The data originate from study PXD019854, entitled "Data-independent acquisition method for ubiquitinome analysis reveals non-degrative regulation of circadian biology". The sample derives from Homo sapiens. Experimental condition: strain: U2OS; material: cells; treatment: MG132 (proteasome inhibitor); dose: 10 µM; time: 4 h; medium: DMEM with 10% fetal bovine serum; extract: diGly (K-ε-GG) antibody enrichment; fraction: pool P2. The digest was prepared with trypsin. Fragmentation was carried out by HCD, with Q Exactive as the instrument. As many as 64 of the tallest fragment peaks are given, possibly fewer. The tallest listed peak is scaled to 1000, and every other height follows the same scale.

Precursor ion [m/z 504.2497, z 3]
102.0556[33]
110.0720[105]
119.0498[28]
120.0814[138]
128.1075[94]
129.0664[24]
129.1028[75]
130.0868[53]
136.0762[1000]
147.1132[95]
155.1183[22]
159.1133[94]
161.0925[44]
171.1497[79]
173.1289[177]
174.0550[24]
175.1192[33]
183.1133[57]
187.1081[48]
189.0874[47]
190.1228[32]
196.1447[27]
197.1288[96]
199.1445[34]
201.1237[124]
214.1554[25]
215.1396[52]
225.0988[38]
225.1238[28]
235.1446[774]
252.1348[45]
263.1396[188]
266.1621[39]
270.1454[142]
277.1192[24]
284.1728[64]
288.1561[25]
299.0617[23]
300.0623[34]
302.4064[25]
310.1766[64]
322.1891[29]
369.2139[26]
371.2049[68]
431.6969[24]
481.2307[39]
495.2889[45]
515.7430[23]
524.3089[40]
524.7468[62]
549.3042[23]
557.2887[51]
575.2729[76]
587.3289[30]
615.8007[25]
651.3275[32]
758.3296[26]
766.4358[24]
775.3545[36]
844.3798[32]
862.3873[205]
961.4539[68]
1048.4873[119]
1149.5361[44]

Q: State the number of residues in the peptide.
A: 12 residues long.

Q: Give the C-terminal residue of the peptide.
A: Lysine, i.e. K.

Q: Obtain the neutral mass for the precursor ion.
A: 1509.727 Da, found by subtracting 1.00728 from the m/z and multiplying the difference by 3.

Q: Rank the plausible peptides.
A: YVVTSVSW[+31.9898]WSHK
Estimated confidence: probable, 85%

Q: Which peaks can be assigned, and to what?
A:
110.0720,imm(H)
129.1028,y1-18
130.0868,y1-17
136.0762,imm(Y)
147.1132,y1
159.1133,internal SV-28
161.0925,internal TS-28
171.1497,internal VV-28
173.1289,internal VT-28
183.1133,internal VT-18
187.1081,internal SV
189.0874,internal TS
199.1445,internal VV
201.1237,internal VT
225.0988,internal SH
235.1446,a2
263.1396,b2
266.1621,y2-18
270.1454,internal VTS-18
284.1728,y2
288.1561,internal VTS
371.2049,y3
431.6969,y6^2
481.2307,y7^2
515.7430,y8-18^2
524.7468,y8^2
557.2887,y4
575.2729,y9^2
615.8007,y10-18^2
758.3296,y5-17
775.3545,y5
844.3798,y6-18
862.3873,y6
961.4539,y7
1048.4873,y8
1149.5361,y9

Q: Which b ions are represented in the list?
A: b2.

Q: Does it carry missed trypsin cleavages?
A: The peptide contains none.